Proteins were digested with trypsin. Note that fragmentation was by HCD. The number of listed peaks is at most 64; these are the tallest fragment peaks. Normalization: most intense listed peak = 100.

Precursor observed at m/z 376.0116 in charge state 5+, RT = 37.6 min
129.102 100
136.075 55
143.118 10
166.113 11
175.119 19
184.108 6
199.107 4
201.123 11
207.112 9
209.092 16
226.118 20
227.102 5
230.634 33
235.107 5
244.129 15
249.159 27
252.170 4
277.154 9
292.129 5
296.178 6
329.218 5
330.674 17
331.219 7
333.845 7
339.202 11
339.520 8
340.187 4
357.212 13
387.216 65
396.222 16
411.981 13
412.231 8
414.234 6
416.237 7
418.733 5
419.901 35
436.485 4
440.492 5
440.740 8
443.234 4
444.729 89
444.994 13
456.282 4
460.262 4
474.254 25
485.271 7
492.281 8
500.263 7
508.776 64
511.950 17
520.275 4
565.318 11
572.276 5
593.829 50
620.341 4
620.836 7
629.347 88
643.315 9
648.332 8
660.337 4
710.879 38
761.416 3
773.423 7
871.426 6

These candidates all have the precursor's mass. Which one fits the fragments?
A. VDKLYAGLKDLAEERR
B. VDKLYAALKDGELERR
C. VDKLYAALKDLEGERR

A, peptide VDKLYAGLKDLAEERR. Per candidate, the matched b and y ions number 21 for A, 15 for B and 15 for C.

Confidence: 99%
Annotation: {"immonium Y": 136.075, "y2++": 166.113, "y1": 175.119, "internal-YA-CO": 207.112, "y3++": 230.634, "internal-YA": 235.107, "internal-DK": 244.129, "internal-LY-CO": 249.159, "internal-LY": 277.154, "internal-YAG": 292.129, "y5++": 330.674, "y2": 331.219, "y8+++": 339.520, "internal-DKL": 357.212, "y6++": 387.216, "y10+++": 396.222, "internal-GLKD": 414.234, "y11+++": 419.901, "y3-NH3": 443.234, "y7++": 444.729, "b4": 456.282, "y3": 460.262, "y12+++": 474.254, "y8-NH3++": 500.263, "y8++": 508.776, "y13+++": 511.950, "internal-DKLY": 520.275, "y9++": 565.318, "y4-NH3": 572.276, "y10++": 593.829, "y11-H2O++": 620.341, "y11-NH3++": 620.836, "y11++": 629.347, "y5-NH3": 643.315, "y5": 660.337, "y12++": 710.879, "y6": 773.423, "y7-NH3": 871.426}